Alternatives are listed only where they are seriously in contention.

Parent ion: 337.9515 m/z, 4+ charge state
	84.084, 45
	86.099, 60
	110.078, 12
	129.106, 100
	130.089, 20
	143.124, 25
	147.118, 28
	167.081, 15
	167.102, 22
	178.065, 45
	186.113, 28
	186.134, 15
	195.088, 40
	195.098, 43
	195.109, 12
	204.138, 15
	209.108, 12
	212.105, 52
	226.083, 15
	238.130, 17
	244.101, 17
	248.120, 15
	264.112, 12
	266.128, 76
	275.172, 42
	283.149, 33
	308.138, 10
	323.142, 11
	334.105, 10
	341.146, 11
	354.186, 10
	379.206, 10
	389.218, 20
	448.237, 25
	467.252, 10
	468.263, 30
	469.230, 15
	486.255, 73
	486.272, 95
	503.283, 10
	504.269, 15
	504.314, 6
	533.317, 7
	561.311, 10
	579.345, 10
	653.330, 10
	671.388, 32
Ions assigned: immonium L/I 86.099, y1-17 130.089, b2 195.088, y4^2+ 195.109, y2 204.138, a3 238.130, b3-18 248.120, b3 266.128, y3 275.172, b4 379.206, y4 389.218, b5-18 448.237, y5 486.272, y11-18^2+ 533.317, b6-18 561.311, y7 671.388
Best hit: GHALSIVGKPNAGK
Reliability: 99%
Calculated monoisotopic mass: 1347.7623 Da
Precursor mass error: +10.8 ppm
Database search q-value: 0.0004
Precursor neutral mass: 1347.777 Da

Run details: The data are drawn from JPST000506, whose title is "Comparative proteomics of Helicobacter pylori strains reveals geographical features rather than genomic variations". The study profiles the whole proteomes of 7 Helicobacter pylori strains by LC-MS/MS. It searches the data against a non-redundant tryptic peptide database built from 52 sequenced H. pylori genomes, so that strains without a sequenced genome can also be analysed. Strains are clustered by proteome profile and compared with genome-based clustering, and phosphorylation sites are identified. Sample conditions: organism: Helicobacter pylori. The proteins were cleaved with trypsin.